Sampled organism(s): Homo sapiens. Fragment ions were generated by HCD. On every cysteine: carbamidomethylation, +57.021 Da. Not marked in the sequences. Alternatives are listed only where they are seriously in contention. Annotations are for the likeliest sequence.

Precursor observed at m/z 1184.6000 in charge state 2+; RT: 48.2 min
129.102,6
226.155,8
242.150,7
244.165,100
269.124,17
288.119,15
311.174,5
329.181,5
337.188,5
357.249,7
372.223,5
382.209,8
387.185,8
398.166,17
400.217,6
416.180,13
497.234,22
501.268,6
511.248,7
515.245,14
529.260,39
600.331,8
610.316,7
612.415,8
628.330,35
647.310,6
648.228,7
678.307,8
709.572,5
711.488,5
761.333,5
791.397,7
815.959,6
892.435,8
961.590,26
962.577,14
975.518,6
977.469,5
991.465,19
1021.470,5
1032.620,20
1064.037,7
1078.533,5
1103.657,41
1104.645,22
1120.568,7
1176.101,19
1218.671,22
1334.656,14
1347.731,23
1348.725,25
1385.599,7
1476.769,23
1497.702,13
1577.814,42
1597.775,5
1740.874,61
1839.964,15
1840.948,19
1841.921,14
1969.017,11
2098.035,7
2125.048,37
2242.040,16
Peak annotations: 242.150 is b(3)+, 288.119 is SAE internal, 311.174 is b(4)-H2O+, 329.181 is b(4)+, 372.223 is a(5)+, 382.209 is b(5)-H2O+, 387.185 is SAEV internal, 400.217 is b(5)+, 501.268 is a(6)+, 511.248 is b(6)-H2O+, 529.260 is b(6)+, 600.331 is a(7)+, 610.316 is b(7)-H2O+, 612.415 is y(5)+, 628.330 is b(7)+, 711.488 is y(6)+, 791.397 is b(8)+, 892.435 is b(9)+, 961.590 is y(8)+, 1021.470 is b(10)+, 1032.620 is y(9)+, 1064.037 is y(19)++, 1103.657 is y(10)+, 1120.568 is y(20)++, 1176.101 is precursor-NH3++, 1218.671 is y(11)+, 1347.731 is y(12)+, 1348.725 is y(12)+ M+1, 1476.769 is y(13)+, 1577.814 is y(14)+, 1740.874 is y(15)+, 1839.964 is y(16)+, 1969.017 is y(17)+
First choice: GAISAEVYTEEDAASYVRKVIP [0.99]
PTMs: none | Molecular formula: C105H166N26O36 | Precursor mass error: -4.4 ppm | Share of listed intensity explained: 54% | Protein match: cAMP-dependent protein kinase type I-alpha regulatory subunit (PRKAR1A, P10644) | Position in protein: 98-119 | Organism: Homo sapiens | Order not fixed by the main ion series: G1-A2, S15-Y16, R18-P22